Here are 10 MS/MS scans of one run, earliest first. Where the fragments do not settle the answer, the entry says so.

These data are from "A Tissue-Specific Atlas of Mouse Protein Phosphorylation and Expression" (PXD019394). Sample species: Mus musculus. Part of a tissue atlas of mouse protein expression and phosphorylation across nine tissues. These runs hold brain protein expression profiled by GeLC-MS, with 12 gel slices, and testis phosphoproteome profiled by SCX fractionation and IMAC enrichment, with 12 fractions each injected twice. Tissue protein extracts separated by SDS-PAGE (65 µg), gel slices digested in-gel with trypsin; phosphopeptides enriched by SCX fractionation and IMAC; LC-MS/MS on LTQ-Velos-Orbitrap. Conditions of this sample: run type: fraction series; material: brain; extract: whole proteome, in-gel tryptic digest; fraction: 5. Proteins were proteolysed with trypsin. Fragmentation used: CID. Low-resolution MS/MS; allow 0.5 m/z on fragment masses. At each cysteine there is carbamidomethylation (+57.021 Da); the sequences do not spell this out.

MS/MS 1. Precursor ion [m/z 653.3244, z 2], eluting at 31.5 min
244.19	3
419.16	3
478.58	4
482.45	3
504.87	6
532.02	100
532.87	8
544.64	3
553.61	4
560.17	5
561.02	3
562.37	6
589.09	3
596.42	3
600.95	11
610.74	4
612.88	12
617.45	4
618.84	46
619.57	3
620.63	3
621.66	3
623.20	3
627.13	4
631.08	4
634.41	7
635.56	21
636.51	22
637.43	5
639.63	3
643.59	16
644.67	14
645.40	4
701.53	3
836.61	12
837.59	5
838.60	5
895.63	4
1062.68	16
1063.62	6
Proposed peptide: NEPEPEQPIPR
Probability correct: 30%
Other contenders: something else, probability 70%
Observed mass: 1304.634 Da
Marked peaks: 244.19 = b_2, 482.45 = y_4, 532.02 = y_9++, 596.42 = y_10++, 836.61 = y_7, 837.59 = y_7 iso1, 1062.68 = y_9, 1063.62 = y_9 iso1

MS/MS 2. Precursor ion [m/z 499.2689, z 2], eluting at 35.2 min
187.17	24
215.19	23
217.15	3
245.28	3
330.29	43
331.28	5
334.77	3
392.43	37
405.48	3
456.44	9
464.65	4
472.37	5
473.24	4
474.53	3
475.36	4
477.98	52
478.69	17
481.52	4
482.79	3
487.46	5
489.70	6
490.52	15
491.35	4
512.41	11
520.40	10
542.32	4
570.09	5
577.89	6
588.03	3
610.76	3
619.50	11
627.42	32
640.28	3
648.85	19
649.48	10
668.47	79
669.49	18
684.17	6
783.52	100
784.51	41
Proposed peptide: TLDPDPAIR
Probability correct: 40%
Other contenders: something else, probability 60%
Observed mass: 996.523 Da
Marked peaks: 187.17 = a_2, 215.19 = b_2, 330.29 = b_3, 334.77 = y_6++, 392.43 = y_7++, 456.44 = y_4, 490.52 = precursor-H2O++, 542.32 = b_5, 668.47 = y_6, 669.49 = y_6 iso1, 783.52 = y_7, 784.51 = y_7 iso1

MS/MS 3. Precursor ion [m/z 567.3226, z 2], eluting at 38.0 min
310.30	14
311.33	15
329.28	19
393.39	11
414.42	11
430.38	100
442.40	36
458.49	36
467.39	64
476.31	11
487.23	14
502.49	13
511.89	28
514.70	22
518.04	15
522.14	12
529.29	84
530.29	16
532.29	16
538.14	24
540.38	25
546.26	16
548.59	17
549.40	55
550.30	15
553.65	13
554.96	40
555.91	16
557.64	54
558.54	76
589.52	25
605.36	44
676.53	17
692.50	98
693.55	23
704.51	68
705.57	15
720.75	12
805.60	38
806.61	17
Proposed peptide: VTQLYVPASR
Probability correct: 90%
Mods: none
Mass error: +5.8 ppm
From protein: Ubiquitin-protein ligase E3C (Ube3c, Q80U95)
Residues: 639-648
Taxon: Mus musculus
Observed mass: 1132.631 Da
Stretches of unproven order: P7-R10
Marked peaks: 311.33 = b_3-H2O, 329.28 = b_3, 414.42 = a_4, 430.38 = y_4, 442.40 = b_4, 467.39 = y_8++, 518.04 = y_9++, 529.29 = y_5, 530.29 = y_5 iso1, 558.54 = precursor-H2O++, 605.36 = b_5, 676.53 = a_6, 692.50 = y_6, 693.55 = y_6 iso1, 704.51 = b_6, 705.57 = b_6 iso1, 805.60 = y_7, 806.61 = y_7 iso1

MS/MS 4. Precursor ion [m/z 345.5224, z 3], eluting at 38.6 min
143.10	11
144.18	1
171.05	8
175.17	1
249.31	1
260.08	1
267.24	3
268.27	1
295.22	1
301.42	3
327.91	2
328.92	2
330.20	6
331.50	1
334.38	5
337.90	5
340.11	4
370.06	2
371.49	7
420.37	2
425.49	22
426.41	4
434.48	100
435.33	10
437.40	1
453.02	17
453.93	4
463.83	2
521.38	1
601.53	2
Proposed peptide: not identified
Observed mass: 1033.545 Da

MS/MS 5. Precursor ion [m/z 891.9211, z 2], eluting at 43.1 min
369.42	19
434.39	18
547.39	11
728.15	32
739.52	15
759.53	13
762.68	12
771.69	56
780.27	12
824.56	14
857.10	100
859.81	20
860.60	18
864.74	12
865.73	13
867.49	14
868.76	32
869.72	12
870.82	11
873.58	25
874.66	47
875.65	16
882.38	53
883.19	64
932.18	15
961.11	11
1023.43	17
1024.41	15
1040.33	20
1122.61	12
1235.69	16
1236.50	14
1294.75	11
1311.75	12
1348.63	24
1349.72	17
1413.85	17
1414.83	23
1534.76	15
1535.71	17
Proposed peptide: none found
Observed mass: 1781.828 Da

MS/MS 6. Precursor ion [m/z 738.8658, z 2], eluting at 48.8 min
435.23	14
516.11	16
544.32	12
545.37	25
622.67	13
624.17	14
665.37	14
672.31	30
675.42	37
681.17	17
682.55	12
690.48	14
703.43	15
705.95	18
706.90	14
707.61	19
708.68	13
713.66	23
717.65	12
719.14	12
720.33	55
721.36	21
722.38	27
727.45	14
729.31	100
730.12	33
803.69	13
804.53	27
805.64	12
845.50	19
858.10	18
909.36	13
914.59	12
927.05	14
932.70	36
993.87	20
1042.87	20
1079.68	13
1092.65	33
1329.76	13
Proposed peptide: no peptide assigned
Observed mass: 1475.717 Da

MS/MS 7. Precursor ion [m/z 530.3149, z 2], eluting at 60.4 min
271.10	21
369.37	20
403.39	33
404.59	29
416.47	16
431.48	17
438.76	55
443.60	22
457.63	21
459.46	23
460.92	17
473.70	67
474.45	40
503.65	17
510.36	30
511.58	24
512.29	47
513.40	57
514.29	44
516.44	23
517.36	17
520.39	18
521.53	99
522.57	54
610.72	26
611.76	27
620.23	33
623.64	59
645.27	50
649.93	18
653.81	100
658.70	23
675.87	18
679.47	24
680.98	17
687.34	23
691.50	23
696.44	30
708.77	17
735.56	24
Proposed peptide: unassigned
Observed mass: 1058.615 Da

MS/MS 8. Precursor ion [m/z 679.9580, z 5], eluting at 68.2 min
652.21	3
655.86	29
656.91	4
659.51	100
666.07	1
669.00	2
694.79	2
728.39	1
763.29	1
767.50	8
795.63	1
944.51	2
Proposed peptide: no peptide assigned
Observed mass: 3394.754 Da

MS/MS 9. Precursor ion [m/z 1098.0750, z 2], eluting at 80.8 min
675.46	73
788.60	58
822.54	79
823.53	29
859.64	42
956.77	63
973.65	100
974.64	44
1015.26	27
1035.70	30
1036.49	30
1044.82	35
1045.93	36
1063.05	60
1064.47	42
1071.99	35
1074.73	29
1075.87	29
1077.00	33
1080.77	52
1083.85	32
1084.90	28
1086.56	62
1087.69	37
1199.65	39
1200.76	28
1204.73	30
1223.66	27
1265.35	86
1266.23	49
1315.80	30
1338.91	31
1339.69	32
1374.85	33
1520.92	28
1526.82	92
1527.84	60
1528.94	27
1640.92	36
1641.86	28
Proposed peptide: no peptide assigned
Observed mass: 2194.135 Da

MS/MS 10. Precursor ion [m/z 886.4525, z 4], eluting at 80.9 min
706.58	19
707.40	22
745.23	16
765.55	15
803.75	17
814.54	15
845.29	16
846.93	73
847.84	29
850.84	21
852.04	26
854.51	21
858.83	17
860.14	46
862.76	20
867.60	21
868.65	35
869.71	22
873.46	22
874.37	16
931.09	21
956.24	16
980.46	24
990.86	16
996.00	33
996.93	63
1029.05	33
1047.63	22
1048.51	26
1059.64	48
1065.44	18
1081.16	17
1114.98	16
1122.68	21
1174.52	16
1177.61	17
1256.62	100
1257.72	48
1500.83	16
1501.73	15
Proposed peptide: not identified
Observed mass: 3541.781 Da